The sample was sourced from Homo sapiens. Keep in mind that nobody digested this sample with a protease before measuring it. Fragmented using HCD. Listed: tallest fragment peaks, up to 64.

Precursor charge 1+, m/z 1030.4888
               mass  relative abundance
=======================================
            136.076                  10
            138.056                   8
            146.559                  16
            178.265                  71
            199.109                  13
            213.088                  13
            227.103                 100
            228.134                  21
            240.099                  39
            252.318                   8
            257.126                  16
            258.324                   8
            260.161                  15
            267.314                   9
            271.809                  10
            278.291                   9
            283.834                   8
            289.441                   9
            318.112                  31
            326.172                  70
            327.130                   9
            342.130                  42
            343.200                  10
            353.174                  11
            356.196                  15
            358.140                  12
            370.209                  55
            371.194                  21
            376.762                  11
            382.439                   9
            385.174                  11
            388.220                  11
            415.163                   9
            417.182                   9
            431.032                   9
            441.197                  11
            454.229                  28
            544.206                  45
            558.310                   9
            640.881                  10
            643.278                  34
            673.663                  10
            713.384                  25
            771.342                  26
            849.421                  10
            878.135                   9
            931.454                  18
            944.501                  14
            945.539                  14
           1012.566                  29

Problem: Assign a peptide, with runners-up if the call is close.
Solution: {"MADPEVQQI": "99%"}

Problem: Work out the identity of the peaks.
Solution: {"260.161": "y2", "388.220": "y3", "713.384": "y6", "318.112": "b3", "415.163": "b4", "544.206": "b5", "643.278": "b6", "771.342": "b7", "370.209": "y3-H2O"}

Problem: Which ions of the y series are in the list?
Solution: y2, y3 and y6.

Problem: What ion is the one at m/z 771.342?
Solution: m/z 771.342: b7, the first 7 residues (MADPEVQ), charge 1+.

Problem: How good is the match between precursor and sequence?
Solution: The calculated m/z comes out at 1030.4874, for an error of +1.4 ppm.

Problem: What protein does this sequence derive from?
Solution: Stress-induced-phosphoprotein 1 (STIP1, P31948), residues 490 to 498.